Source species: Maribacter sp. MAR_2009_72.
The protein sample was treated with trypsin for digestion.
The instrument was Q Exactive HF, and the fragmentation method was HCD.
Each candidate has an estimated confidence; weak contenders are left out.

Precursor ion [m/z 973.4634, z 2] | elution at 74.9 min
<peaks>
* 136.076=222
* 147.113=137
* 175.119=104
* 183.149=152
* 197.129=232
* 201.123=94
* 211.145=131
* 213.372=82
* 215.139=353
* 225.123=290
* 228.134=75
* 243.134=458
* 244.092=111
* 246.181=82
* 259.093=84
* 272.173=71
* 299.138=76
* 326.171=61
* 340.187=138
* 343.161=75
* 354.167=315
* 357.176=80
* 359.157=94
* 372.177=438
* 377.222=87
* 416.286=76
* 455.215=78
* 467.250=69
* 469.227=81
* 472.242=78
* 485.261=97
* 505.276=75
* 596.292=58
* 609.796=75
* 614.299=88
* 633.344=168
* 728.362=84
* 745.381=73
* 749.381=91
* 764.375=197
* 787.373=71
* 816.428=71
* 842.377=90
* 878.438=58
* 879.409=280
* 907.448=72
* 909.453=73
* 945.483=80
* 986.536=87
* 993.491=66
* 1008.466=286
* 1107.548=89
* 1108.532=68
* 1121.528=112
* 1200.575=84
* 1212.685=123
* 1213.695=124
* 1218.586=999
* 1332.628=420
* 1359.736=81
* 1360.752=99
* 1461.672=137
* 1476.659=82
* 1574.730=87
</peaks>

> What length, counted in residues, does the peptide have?
17 residues.

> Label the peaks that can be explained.
147.11 y1, 246.18 y2, 377.22 y3, 505.28 y4, 633.34 y6, 764.38 y7, 879.41 y8, 1121.53 y10, 1218.59 y11, 609.80 y11++, 1332.63 y12, 1461.67 y13, 243.13 b2, 372.18 b3, 485.26 b4, 614.30 b5, 1200.58 y11-H2O, 225.12 b2-H2O, 354.17 b3-H2O, 467.25 b4-H2O, 596.29 b5-H2O, 215.14 a2, 183.15 internal-PL-CO, 211.15 internal-PL, 244.09 internal-EN, 340.19 internal-PLE, 357.18 internal-LEN, 455.22 internal-PLEN(deam)

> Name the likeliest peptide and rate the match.
EIELENPLEN(deam)MGAQMVK [confident, 99%]